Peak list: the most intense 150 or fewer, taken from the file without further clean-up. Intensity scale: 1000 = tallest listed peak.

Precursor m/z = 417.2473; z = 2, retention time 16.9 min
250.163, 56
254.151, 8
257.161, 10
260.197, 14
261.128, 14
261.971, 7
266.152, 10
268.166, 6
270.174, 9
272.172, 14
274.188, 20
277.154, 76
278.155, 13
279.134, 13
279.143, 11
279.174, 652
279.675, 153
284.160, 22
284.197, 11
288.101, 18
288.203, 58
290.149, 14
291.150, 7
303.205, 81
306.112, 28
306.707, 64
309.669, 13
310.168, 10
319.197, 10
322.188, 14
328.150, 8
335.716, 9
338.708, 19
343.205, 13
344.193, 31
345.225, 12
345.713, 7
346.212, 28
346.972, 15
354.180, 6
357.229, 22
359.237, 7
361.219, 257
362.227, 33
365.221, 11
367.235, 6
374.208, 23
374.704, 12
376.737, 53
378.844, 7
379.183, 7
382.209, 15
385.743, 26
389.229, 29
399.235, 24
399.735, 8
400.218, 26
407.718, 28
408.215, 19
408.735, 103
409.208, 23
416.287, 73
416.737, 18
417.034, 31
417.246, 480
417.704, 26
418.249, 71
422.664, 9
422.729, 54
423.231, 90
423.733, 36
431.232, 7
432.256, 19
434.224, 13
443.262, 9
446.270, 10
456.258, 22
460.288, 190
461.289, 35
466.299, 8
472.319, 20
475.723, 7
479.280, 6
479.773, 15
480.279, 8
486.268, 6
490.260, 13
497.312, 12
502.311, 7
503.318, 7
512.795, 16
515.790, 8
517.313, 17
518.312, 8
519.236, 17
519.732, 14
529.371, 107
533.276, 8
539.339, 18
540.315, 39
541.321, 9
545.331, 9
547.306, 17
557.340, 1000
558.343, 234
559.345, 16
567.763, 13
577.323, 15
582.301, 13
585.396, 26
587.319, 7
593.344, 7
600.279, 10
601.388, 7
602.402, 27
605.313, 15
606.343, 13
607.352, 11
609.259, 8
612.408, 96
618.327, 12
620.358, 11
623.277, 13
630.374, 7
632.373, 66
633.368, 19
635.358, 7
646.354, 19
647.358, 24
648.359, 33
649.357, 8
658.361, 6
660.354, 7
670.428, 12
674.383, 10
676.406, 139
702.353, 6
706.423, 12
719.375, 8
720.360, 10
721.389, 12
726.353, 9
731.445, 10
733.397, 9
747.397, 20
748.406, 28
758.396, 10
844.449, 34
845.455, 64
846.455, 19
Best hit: YLPVSVR
Confidence: 0.99
Modifications: none; Formula: C39H64N10O10; Precursor mass error: -0.8 ppm; Bond coverage: 5 of 6; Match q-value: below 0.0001; Measured neutral mass: 832.480 Da; Order taken from the database: V6-R7
Assignments:
m/z 257.16: y2-NH3
m/z 266.15: int PVS-H2O
m/z 274.19: y2
m/z 277.15: b2
m/z 278.16: b2 isotope
m/z 279.17: y5^2
m/z 279.68: y5^2 isotope
m/z 284.16: int PVS
m/z 335.72: y6^2
m/z 343.21: y3-H2O
m/z 344.19: y3-NH3
m/z 346.21: a3
m/z 361.22: y3
m/z 374.21: b3
m/z 408.74: precursor-NH3^2
m/z 417.25: precursor^2
m/z 443.26: y4-NH3
m/z 460.29: y4
m/z 461.29: y4 isotope
m/z 540.32: y5-NH3
m/z 541.32: y5-NH3 isotope
m/z 557.34: y5
m/z 558.34: y5 isotope
m/z 559.35: y5 2nd isotope
m/z 670.43: y6

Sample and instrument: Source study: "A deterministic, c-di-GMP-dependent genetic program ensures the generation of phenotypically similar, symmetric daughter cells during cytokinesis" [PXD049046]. Derived from Myxococcus xanthus. Conditions of this sample: material: cells; treatment: biotin 100 µM and cephalexin 35 µg/ml; time: 4 h; medium: 1% CTT liquid medium; extract: streptavidin enrichment of biotinylated proteins, on-bead tryptic digest. Enzymatic digestion was performed using trypsin. The instrument was Orbitrap Exploris 480, and the fragmentation method was HCD.